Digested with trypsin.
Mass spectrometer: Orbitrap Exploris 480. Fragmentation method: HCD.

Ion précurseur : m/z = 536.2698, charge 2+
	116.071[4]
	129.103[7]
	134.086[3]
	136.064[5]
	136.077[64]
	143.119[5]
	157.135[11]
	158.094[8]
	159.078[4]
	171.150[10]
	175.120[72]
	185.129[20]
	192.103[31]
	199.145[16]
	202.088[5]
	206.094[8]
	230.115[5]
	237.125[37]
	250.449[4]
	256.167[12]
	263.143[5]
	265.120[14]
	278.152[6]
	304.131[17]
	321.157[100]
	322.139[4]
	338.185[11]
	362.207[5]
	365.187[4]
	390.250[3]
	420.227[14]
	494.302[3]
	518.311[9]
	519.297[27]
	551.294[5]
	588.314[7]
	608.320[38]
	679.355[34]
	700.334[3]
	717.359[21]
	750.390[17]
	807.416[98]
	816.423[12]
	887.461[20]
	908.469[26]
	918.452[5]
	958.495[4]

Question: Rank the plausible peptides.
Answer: YTGAAGYNVR
ID confidence: 0.99
Not ruled out: none in contention

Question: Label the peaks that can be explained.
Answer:
807.416,y_8
175.120,y_1
136.077,imm Y
608.320,y_5
237.125,a_2
679.355,y_6
908.469,y_9
750.390,y_7
304.131,b_3-H2O
265.120,b_2
158.094,y_1-NH3
551.294,y_4
230.115,internal TGA
159.078,internal TG
322.139,b_3
Another precursor seems to contribute: LAAVEARVEN (2+), giving b_2 185.129, b_3 256.167, y_5 588.314, y_6 717.359, y_7 816.423, y_8 887.461, y_9 958.495